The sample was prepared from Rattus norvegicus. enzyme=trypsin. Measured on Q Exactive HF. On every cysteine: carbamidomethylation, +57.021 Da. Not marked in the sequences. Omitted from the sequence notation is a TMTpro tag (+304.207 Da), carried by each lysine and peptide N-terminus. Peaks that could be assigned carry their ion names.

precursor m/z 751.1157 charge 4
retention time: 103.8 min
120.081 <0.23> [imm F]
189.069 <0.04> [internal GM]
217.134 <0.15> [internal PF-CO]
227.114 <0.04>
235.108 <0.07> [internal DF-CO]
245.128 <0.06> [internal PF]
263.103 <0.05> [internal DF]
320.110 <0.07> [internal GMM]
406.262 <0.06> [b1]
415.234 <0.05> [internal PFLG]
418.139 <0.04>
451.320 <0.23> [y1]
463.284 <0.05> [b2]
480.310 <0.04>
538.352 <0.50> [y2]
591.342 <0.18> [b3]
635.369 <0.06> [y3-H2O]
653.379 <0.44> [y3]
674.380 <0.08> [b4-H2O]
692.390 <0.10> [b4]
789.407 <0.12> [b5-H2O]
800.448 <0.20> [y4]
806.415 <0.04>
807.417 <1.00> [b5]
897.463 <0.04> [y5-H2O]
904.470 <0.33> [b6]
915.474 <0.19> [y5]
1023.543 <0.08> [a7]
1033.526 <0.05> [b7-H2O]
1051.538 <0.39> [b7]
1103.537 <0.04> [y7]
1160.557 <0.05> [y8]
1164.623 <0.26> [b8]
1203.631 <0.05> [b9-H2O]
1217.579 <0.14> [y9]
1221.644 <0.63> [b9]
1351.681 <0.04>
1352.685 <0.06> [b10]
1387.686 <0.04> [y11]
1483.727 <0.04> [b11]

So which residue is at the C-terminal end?
It is lysine (K).

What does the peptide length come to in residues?
It has 23 residues.

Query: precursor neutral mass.
First m/z − 1.00728, then × 4: 3000.434 Da.

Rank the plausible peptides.
TGQTDPFLGMMMGLGGGMDFDSK
Confidence: 0.99

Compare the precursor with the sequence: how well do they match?
The error is -0.5 ppm, given a calculated m/z of 751.1160.

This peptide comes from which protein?
NAD-dependent protein deacetylase sirtuin-2 (Sirt2, Q5RJQ4), residues 253 to 275.

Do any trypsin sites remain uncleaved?
It has none.